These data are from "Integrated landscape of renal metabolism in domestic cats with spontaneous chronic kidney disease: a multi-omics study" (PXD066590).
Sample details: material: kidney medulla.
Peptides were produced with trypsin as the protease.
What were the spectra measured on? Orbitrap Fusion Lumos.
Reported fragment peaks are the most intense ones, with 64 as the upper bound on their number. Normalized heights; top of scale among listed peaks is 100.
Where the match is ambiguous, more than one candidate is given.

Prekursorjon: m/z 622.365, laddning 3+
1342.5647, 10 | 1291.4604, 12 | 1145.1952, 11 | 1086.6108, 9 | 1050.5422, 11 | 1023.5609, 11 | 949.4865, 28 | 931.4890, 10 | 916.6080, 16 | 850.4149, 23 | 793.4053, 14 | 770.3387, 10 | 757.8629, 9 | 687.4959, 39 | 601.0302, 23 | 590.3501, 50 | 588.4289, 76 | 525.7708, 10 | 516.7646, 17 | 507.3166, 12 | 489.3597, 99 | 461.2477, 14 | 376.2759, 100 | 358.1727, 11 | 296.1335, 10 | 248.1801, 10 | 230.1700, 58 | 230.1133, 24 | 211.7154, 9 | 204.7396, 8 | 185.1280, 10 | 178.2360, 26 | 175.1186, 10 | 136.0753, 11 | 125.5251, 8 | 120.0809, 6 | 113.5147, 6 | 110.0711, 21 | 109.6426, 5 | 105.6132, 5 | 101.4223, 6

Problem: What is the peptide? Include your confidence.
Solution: IATGHGQQGVTQVVLK[TMT6plex]
Estimated confidence: 99%
Other possibilities: none found

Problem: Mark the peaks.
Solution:
- 110.0711: immonium H
- 185.1280: b2
- 230.1133: int(TQ)
- 230.1700: cleaved tag
- 296.1335: int(TGH)
- 376.2759: y1
- 489.3597: y2
- 516.7646: b11-H2O^2
- 525.7708: b11^2
- 588.4289: y3
- 687.4959: y4
- 793.4053: b8
- 850.4149: b9
- 916.6080: y6
- 931.4890: b10-H2O
- 949.4865: b10
- 1050.5422: b11

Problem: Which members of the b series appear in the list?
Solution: b2, b8, b9, b10 and b11.

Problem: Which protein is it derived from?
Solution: Fibronectin type-III domain-containing protein (HCFC1, A0ABI7VWJ8), residues 821 to 836.